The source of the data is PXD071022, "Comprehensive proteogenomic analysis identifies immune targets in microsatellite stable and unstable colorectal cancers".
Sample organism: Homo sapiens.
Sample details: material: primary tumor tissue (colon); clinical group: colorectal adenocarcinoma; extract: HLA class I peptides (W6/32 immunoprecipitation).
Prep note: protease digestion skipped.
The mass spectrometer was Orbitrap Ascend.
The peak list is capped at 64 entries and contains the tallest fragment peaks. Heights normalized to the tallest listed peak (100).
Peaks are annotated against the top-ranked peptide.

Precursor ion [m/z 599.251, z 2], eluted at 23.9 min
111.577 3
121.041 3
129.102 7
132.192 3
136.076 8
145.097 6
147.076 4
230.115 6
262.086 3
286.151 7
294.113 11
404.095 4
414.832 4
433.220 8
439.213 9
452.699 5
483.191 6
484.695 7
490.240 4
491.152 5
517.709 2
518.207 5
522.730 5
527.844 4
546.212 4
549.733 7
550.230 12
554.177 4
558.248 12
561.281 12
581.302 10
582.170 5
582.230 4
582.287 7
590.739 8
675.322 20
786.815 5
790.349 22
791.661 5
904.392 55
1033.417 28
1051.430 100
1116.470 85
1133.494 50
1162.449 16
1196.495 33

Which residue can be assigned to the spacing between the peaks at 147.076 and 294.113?
The gap is 147.037, which matches methionine (M) with oxidation, residue mass 147.035.

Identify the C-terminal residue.
A, that is, alanine.

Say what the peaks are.
1051.430,b9
904.392,b8
1033.417,b9-H2O
790.349,b7
675.322,b6
561.281,b5
294.113,y3
590.739,p-NH3^2+
433.220,b3
286.151,b2
230.115,y3-CH4SO
452.699,b8^2+
490.240,b4
546.212,b10-NH3^2+
147.076,y2
262.086,int(NM(+15.99))
517.709,b9-NH3^2+

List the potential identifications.
REFGANDNM(+15.99)GA 99%

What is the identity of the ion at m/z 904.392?
m/z 904.392: b8, the first 8 residues (REFGANDN), charge 1+.

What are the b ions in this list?
b2, b3, b4, b5, b6, b7, b8 and b9.